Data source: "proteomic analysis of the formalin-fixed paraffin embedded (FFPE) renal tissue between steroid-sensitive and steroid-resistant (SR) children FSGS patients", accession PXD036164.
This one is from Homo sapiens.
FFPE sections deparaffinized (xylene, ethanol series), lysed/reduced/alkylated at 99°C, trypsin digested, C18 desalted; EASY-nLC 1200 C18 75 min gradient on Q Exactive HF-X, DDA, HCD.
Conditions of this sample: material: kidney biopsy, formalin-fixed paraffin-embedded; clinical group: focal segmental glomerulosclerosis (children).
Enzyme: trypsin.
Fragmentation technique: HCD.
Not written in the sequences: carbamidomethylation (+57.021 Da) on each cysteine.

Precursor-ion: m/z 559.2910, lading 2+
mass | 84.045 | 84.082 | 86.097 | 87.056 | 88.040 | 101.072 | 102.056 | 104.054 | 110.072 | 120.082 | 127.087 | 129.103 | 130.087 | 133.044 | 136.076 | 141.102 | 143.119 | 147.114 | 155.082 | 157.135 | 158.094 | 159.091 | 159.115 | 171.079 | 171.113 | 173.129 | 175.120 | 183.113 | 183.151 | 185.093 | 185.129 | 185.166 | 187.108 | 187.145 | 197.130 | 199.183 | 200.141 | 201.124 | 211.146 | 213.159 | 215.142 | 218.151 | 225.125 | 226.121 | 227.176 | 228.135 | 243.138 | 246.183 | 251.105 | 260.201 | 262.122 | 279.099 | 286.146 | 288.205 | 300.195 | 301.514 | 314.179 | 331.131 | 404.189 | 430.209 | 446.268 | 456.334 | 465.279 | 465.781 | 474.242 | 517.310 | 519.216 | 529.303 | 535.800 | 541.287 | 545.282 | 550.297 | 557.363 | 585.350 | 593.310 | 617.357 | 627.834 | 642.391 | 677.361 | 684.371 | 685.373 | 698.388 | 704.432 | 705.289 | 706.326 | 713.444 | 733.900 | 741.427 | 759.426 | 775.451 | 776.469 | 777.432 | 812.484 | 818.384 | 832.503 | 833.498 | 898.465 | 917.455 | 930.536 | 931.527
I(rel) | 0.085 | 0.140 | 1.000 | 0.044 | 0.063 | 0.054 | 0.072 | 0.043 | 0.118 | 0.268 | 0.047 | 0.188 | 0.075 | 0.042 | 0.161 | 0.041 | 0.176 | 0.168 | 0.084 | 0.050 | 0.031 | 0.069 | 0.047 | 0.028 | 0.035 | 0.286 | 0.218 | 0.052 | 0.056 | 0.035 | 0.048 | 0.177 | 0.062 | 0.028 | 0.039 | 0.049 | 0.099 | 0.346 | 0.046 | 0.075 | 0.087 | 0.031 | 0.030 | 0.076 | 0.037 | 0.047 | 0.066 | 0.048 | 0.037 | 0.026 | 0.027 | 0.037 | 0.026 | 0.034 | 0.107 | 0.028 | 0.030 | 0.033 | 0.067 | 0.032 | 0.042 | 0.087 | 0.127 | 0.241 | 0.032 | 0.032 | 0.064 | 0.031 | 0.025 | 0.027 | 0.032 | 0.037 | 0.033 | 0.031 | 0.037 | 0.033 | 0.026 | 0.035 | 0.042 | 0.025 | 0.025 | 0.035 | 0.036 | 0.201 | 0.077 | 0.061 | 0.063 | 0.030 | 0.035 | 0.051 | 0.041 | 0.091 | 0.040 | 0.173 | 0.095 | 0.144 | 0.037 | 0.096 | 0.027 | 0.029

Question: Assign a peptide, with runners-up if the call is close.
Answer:
* SLVIWDNDR, secure, 99%

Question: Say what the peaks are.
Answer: 86.10: imm. L/I, 201.12: b2, 173.13: a2, 175.12: y1, 705.29: y5, 818.38: y6, 300.20: b3, 917.46: y7, 159.09: imm. W, 404.19: y3, 519.22: y4, 88.04: imm. D, 183.11: b2-H2O, 87.06: imm. N, 251.11: y4-H2O^2, 158.09: y1-NH3

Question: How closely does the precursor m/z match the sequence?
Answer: The error is +9.9 ppm, given a calculated m/z of 559.2855.

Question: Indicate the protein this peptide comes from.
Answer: Retinoid-binding protein 7 (RBP7, Q96R05), residues 85 to 93.

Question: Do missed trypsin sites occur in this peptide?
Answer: No missed cleavages.